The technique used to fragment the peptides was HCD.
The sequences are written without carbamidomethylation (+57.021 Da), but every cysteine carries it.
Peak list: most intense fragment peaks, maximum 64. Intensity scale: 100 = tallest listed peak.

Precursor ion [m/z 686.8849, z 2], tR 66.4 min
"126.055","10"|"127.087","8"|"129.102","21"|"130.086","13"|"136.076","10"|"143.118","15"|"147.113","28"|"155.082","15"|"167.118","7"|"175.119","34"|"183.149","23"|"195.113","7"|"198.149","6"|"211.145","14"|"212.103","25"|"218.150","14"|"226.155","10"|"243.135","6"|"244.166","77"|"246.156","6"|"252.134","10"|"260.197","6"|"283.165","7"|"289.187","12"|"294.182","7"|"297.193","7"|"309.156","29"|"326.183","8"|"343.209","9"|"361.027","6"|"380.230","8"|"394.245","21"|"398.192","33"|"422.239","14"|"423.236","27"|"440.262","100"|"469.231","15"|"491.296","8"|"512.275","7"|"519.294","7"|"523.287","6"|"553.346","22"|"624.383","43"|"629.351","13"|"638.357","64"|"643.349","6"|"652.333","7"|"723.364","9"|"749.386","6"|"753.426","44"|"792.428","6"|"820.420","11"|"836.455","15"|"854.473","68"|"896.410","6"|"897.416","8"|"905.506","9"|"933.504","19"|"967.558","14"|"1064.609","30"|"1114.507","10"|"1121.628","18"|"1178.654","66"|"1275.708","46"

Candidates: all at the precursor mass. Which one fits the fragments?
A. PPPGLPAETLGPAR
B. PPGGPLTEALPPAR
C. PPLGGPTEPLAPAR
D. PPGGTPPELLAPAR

The answer is B. Matched ions (b and y): 7 for A, 21 for B, 13 for C and 11 for D.

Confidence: firm, 99%
Peak identities: 440.262 (y4+); 854.473 (y8+); 1178.654 (y12+); 638.357 (y13++); 1275.708 (y13+); 753.426 (y7+); 624.383 (y6+); 175.119 (y1+); 1064.609 (y10+); 309.156 (b4+); 423.236 (y4-NH3+); 212.103 (internal-PGG); 183.149 (internal-PL-CO); 553.346 (y5+); 933.504 (b10+); 1121.628 (y11+); 155.082 (internal-PG); 836.455 (y8-H2O+); 211.145 (internal-PL); 422.239 (internal-PGGPL); 967.558 (y9+); 629.351 (y13-H2O++); 820.420 (b9+); 252.134 (b3+); 343.209 (y3+); 905.506 (a10+); 491.296 (a6+); 127.087 (internal-PG-CO); 326.183 (y3-NH3+); 195.113 (b2+); 167.118 (a2+); 519.294 (b6+); 512.275 (internal-PLTEA); 523.287 (internal-PGGPLT); 792.428 (a9+); 246.156 (y2+); 749.386 (b8+)